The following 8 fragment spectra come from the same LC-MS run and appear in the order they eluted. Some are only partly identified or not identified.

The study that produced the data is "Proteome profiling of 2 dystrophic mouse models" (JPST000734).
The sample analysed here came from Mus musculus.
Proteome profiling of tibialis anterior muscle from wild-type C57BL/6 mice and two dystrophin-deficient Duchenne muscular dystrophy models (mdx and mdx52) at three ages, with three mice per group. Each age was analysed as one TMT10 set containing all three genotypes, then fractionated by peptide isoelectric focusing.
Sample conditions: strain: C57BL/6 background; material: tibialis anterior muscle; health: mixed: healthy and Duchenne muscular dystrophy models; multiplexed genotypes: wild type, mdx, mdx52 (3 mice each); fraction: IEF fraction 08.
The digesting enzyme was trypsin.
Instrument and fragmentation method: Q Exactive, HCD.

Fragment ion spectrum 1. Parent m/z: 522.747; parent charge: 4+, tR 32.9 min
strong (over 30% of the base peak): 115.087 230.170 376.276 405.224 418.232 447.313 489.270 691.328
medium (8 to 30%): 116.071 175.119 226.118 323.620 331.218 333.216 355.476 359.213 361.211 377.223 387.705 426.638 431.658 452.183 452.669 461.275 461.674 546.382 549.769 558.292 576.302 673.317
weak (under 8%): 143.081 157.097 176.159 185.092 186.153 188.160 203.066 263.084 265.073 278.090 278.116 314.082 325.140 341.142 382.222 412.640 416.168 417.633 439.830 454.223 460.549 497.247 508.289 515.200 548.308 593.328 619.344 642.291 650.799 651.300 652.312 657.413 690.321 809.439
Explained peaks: none made
First choice: not identified

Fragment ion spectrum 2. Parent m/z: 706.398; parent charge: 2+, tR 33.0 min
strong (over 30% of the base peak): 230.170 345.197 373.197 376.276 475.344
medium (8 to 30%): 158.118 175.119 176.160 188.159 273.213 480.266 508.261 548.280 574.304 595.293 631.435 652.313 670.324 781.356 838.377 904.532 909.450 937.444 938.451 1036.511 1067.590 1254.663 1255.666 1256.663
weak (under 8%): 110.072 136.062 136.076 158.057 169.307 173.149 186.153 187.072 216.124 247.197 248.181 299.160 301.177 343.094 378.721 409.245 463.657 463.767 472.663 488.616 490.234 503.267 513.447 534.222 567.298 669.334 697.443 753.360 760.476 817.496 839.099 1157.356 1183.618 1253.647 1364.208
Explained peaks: 376.276: y1 +K[TMT6plex], 475.344: y2 +V, 631.435: y4 +GV, 760.476: y5 +Q[Deamidated], 817.496: y6 +G, 904.532: y7 +S, 1067.590: y8 +Y, 345.197: b1 +[TMT6plex]-D, 508.261: b2 +Y, 595.293: b3 +S, 652.313: b4 +G, 781.356: b5 +Q[Deamidated], 838.377: b6 +G, 937.444: b7 +V, 1036.511: b8 +V, 480.266: a2, 567.298: a3, 753.360: a5, 909.450: a7, 187.072: GQ[Deamidated] internal, 136.076: imm(Y), 230.170: whole tag, 938.451: b7 isotope
First choice: [TMT6plex]-DYSGQ[Deamidated]GVVK[TMT6plex]
Reliability: 0.99
Mods: a TMT 6/10/11-plex tag on the N-terminus, deamidation on Q5 and a TMT 6/10/11-plex tag on K9
Backbone bonds with an ion: 8 of 8
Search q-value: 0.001
From protein: WD repeat-containing protein 1 (Wdr1, O88342)
Taxon: Mus musculus

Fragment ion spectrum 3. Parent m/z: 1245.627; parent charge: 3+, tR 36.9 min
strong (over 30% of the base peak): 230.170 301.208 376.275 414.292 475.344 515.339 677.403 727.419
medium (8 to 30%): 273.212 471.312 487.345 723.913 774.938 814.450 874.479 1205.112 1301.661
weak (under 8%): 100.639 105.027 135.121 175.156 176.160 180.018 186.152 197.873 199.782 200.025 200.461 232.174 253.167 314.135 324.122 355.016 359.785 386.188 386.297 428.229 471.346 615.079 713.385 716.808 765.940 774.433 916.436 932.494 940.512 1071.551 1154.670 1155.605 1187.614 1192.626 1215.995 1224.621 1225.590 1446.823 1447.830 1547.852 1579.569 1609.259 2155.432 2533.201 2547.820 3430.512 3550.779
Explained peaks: 376.275: y1 +K[TMT6plex], 475.344: y2 +V, 677.403: y4 +SD, 1446.823: y9, 723.913: y9^2+, 774.433: y10^2+ +T, 874.479: y12^2+ +AE, 301.208: b1 +[TMT6plex]-A, 414.292: b2 +L, 515.339: b3 +T, 727.419: b5 +PD, 814.450: b6 +S, 1187.614: b11, 1301.661: b12 +N, 273.212: a1, 386.297: a2, 487.345: a3, 314.135: TPD internal, 230.170: whole tag, 774.938: y10^2+ isotope, 1447.830: y9 isotope
First choice: [TMT6plex]-ALTPDSASSGANPESQEDAETPAK[TMT6plex]EDSDVK[TMT6plex] at M+1
Reliability: 0.90
Mods: a TMT 6/10/11-plex tag on the N-terminus, a TMT 6/10/11-plex tag on K24 and a TMT 6/10/11-plex tag on K30
Backbone bonds with an ion: 13 of 29
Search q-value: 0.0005
From protein: Pleckstrin homology domain-containing family O member 2 (Plekho2, Q8K124)
Taxon: Mus musculus

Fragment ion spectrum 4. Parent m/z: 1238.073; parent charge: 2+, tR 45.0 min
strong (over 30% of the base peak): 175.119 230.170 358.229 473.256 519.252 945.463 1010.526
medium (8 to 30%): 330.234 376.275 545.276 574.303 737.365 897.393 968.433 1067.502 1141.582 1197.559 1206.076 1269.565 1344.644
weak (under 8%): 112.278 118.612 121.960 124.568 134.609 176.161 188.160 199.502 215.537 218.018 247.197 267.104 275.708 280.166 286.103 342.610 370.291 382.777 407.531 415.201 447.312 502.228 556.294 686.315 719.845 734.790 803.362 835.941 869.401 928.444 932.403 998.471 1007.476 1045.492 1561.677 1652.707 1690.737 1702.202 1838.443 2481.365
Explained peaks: 175.119: y1 +R, 519.252: y4 +SQE, 945.463: y8, 358.229: b1 +[TMT6plex]-Q, 473.256: b2 +D, 574.303: b3 +T, 737.365: b4 +Y, 897.393: b5 +C[Carbamidomethyl], 968.433: b6 +A, 1067.502: b7 +V, 1269.565: b9 +SD, 502.228: y4-17, 928.444: y8-17, 1141.582: y10-64, 556.294: b3-18, 330.234: a1, 869.401: a5, 230.170: whole tag
First choice: [TMT6plex]-QDTYC[Carbamidomethyl]AVSDM[Oxidation]IPLSESQER at M+1
Reliability: 0.99
Mods: a TMT 6/10/11-plex tag on the N-terminus, carbamidomethylation on C5 and oxidation on M10
Backbone bonds with an ion: 11 of 18
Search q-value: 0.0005
From protein: Transmembrane protein 186 (Tmem186, Q9CR76)
Taxon: Mus musculus

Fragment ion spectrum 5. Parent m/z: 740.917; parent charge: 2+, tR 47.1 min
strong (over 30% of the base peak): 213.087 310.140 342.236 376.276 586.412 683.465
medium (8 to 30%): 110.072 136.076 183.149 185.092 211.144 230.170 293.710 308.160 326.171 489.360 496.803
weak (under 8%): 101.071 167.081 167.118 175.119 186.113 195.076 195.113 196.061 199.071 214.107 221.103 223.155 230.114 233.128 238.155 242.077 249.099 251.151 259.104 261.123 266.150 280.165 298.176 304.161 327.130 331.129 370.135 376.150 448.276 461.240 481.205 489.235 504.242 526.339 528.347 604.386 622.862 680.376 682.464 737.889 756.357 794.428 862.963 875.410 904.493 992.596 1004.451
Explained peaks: 376.276: y1 +K[TMT6plex], 489.360: y2 +I, 586.412: y3 +P, 683.465: y4 +P, 448.276: y6^2+ +PD, 992.596: y7 +P, 496.803: y7^2+, 213.087: b2 +DP, 326.171: b3 +I, 489.235: b4 +Y, 195.076: b2-18, 308.160: b3-18, 185.092: a2, 298.176: a3, 461.240: a4, 167.118: PP-28 internal, 183.149: PI-28 internal, 195.113: PP internal, 211.144: PI internal, 233.128: YP-28 internal, 261.123: YP internal, 310.140: PPD internal, 504.242: PPDPP internal, 136.076: imm(Y), 230.170: whole tag
First choice: DPIYPPDPPIK[TMT6plex]
Reliability: 0.99
Mods: a TMT 6/10/11-plex tag on K11
Backbone bonds with an ion: 8 of 10
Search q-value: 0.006
From protein: Titin (Ttn, A2ASS6)
Taxon: Mus musculus

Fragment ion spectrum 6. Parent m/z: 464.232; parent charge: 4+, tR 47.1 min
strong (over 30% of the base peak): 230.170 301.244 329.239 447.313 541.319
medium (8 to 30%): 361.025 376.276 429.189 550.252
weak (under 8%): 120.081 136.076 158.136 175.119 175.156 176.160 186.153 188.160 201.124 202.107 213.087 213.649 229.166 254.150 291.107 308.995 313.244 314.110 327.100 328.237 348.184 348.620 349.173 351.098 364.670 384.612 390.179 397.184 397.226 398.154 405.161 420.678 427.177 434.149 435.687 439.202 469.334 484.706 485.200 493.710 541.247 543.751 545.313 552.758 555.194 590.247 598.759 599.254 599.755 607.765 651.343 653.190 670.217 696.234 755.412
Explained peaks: none made
First choice: unidentified

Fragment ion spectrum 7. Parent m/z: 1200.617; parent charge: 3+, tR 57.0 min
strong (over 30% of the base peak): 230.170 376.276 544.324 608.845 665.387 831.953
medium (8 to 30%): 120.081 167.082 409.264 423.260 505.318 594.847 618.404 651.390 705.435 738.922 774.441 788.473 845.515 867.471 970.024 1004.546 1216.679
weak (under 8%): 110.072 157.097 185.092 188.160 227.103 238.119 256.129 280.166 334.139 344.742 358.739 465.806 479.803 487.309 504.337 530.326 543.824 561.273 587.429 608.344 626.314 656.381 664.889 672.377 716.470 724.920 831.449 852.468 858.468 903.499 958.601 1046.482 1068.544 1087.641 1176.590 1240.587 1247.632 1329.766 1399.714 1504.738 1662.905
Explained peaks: 376.276: y1 +K[TMT6plex], 505.318: y2 +E, 618.404: y3 +I, 705.435: y4 +S, 852.468: y5 +M[Oxidation], 1068.544: y7 +TD, 1240.587: y9 +GD, 587.429: b1 +[TMT6plex]-K[TMT6plex], 716.470: b2 +E, 358.739: b2^2+, 845.515: b3 +E, 423.260: b3^2+, 958.601: b4 +L, 479.803: b4^2+, 1087.641: b5 +E, 544.324: b5^2+, 1216.679: b6 +E, 608.845: b6^2+, 1329.766: b7 +L, 665.387: b7^2+, 738.922: b8^2+ +F, 774.441: b9^2+ +A, 1662.905: b10 +D, 831.953: b10^2+, 867.471: b11^2+ +A, 487.309: y2-18, 788.473: y5-64, 903.499: y6-64, 1004.546: y7-64, 1176.590: y9-64, 1247.632: y10-64, 1504.738: y13-64, 656.381: b7-18^2+, 858.468: b11-18^2+, 157.097: PS-28 internal, 167.082: PS-18 internal, 185.092: PS internal, 238.119: APS-18 internal, 256.129: APS internal, 334.139: FAD internal, 120.081: imm(F), 230.170: whole tag
First choice: [TMT6plex]-K[TMT6plex]EELEELFADAPSLGAEAGDTDM[Oxidation]SIEK[TMT6plex] at M+1
Reliability: 0.99
Mods: a TMT 6/10/11-plex tag on the N-terminus, a TMT 6/10/11-plex tag on K1, oxidation on M23 and a TMT 6/10/11-plex tag on K27
Backbone bonds with an ion: 18 of 26
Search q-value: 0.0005
From protein: Spectrin beta chain, erythrocytic (Sptb, P15508)
Taxon: Mus musculus

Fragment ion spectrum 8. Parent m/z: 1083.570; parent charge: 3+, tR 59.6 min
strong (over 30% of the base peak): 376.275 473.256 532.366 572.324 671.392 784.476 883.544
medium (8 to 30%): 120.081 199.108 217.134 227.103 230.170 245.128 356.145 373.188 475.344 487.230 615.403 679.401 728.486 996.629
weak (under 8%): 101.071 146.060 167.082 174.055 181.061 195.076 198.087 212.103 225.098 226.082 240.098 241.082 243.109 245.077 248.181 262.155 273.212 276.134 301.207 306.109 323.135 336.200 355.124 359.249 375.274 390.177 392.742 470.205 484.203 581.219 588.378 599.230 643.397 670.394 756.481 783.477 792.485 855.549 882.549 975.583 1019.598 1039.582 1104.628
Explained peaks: 376.275: y1 +K[TMT6plex], 475.344: y2 +V, 532.366: y3 +G, 679.401: y4 +M[Oxidation], 792.485: y5 +L, 1039.582: y7 +GW[Trp->Kynurenin], 301.207: b1 +[TMT6plex]-A, 473.256: b3 +GD, 572.324: b4 +V, 671.392: b5 +V, 784.476: b6 +L, 883.544: b7 +V, 996.629: b8 +I, 359.249: y1-17, 615.403: y4-64, 728.486: y5-64, 975.583: y7-64, 1104.628: y8-64, 273.212: a1, 643.397: a5, 756.481: a6, 855.549: a7, 199.108: PE-28 internal, 212.103: NP internal, 217.134: PF-28 internal, 227.103: PE internal, 243.109: QN internal, 245.077: DE internal, 245.128: PF internal, 276.134: FQ internal, 356.145: PEE internal, 373.188: PFQ internal, 390.177: FQN internal, 484.203: PEEQ internal, 487.230: PFQN internal, 599.230: PEEQD internal, 101.071: imm(Q), 120.081: imm(F), 230.170: whole tag
First choice: [TMT6plex]-AGDVVLVIPFQNPEEQDEGW[Trp->Kynurenin]LM[Oxidation]GVK[TMT6plex]
Reliability: 0.85
Mods: a TMT 6/10/11-plex tag on the N-terminus, oxidation to kynurenine on W20, oxidation on M22 and a TMT 6/10/11-plex tag on K25
Backbone bonds with an ion: 13 of 24
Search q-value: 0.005
From protein: Myc box-dependent-interacting protein 1 (Bin1, O08539)
Taxon: Mus musculus